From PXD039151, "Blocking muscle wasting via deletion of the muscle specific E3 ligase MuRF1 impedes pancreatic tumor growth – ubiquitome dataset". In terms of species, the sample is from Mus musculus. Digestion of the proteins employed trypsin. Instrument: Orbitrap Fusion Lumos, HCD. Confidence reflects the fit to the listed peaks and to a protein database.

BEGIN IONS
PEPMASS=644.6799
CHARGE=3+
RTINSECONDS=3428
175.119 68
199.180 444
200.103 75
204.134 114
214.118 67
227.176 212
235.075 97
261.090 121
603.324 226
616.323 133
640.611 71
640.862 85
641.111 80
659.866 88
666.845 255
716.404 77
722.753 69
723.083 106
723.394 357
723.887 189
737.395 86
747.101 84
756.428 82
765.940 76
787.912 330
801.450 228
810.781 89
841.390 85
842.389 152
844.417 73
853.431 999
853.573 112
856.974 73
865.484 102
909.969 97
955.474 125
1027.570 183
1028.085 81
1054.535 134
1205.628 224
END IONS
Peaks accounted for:
mz,ion
853.431,y17^2
199.180,a2
723.394,y15^2
787.912,y16^2
666.845,y14^2
227.176,b2
616.323,y13^2
261.090,int(ME)
204.134,y2
909.969,y18^2
844.417,y17-H2O^2
Best candidate: LIMELTGGGRESSGLNLGK [0.90]
Molecular formula: C81H142N24O28S
Theoretical neutral mass: 1931.0146 Da
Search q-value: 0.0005
Protein's organism: Mus musculus
Order taken from the database: G7-L17, G18-K19